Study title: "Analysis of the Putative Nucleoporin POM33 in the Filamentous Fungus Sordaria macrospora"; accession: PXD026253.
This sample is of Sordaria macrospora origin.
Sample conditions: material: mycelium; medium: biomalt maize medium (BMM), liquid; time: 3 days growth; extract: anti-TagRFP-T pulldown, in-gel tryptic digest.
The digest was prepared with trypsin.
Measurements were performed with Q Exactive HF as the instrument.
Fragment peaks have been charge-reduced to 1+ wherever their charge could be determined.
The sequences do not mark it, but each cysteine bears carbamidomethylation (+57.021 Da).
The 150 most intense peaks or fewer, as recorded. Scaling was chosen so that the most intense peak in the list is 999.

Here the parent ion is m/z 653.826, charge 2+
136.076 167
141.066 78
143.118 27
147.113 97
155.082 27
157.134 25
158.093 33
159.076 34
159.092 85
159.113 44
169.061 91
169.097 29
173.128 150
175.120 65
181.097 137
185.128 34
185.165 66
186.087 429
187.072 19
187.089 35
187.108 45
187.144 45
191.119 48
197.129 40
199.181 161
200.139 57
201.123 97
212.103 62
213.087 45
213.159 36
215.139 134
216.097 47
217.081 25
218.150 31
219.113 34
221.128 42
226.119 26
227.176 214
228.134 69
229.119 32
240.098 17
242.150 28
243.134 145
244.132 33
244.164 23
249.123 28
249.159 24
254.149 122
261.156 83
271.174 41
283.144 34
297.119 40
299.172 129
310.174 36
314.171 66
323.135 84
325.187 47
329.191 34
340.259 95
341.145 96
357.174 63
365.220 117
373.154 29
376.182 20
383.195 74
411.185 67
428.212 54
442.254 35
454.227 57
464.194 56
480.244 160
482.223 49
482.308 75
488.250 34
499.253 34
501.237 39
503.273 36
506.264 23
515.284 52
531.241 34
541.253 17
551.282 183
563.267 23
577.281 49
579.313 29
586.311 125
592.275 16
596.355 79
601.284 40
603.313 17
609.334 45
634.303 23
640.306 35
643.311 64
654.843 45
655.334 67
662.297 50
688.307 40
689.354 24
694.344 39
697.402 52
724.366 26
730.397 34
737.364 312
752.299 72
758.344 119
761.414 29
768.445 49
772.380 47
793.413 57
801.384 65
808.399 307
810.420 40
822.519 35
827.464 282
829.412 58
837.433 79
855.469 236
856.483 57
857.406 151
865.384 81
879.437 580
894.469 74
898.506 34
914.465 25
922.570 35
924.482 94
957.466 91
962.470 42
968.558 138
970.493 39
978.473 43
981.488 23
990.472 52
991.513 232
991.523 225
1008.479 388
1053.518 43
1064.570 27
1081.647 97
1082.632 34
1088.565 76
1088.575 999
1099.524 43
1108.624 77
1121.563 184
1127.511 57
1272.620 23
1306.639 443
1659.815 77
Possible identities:
  ANLEAAWADFAK: 99%
Modified residues: none
Elemental formula: C60H87N15O18
Calculated monoisotopic mass: 1305.6354 Da
Intensity explained: 33%
Backbone bonds with an ion: 10 of 11
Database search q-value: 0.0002
From protein: D-lactate dehydrogenase (cytochrome) (SMACR_00187, A0A8S9A489)
Residues: 123-134
Species: Sordaria macrospora
Measured neutral mass: 1305.637 Da
Residues the ladder does not order: A1-N2
Peaks accounted for: 147.113 -> y1 | 218.150 -> y2 | 365.220 -> y3 | 480.244 -> y4 | 551.282 -> y5 | 737.364 -> y6 | 808.399 -> y7 | 879.437 -> y8 | 1008.479 -> y9 | 1121.563 -> y10 | 186.087 -> b2 | 299.172 -> b3 | 428.212 -> b4 | 499.253 -> b5 | 200.139 -> y2-H2O | 201.123 -> y2-NH3 | 990.472 -> y9-H2O | 169.061 -> b2-NH3 | 411.185 -> b4-NH3 | 482.223 -> b5-NH3 | 158.093 -> a2 | 271.174 -> a3 | 1306.639 -> precursor | 314.171 -> internal-LEA | 357.174 -> internal-NLE | 373.154 -> internal-WAD | 159.092 -> imm W | 187.089 -> b2 iso1